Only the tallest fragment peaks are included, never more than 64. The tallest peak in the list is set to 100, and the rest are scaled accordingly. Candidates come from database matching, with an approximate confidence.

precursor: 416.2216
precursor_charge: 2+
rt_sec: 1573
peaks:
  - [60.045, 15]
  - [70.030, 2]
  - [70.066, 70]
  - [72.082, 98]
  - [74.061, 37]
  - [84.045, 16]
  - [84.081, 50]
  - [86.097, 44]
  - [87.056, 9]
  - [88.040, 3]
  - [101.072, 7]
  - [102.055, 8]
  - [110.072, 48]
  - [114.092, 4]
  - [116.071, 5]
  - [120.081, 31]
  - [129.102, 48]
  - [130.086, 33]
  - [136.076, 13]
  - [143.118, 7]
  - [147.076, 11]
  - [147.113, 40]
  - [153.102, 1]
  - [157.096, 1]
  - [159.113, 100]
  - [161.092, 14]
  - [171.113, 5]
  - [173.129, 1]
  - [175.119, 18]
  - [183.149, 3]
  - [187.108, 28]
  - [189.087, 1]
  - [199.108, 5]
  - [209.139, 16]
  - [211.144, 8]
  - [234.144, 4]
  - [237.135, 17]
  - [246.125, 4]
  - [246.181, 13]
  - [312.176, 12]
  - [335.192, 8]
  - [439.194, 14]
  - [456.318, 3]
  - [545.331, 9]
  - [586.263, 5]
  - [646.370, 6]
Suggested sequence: HVSDFVK
ID confidence: fairly high, 90%
Modified residues: none; Chemical formula: C38H58N10O11; Error: -0.0 ppm; Explained intensity: 48%; Backbone bonds with an ion: 4 of 6; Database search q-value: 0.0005
Interpreted peaks: {"y1": 147.113, "y2": 246.181, "b2": 237.135, "b4": 439.194, "b5": 586.263, "y1-H2O": 129.102, "y1-NH3": 130.086, "a2": 209.139, "imm. S": 60.045, "imm. V": 72.082, "imm. K-NH3": 84.081, "imm. D": 88.040, "imm. H": 110.072, "imm. F": 120.081}

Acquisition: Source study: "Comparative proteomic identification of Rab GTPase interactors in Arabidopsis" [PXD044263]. The sample originates from Arabidopsis thaliana. Conditions of this sample: strain: Col-0; material: roots; treatment: naphthyl acetic acid; dose: 5 µM; time: 3 days after treatment (17 days growth); medium: 0.3x Murashige and Skoog, 1% sucrose, liquid; extract: anti-GFP co-immunoprecipitation of crosslinked microsomes. The protein sample was treated with trypsin for digestion. Recorded on Q Exactive.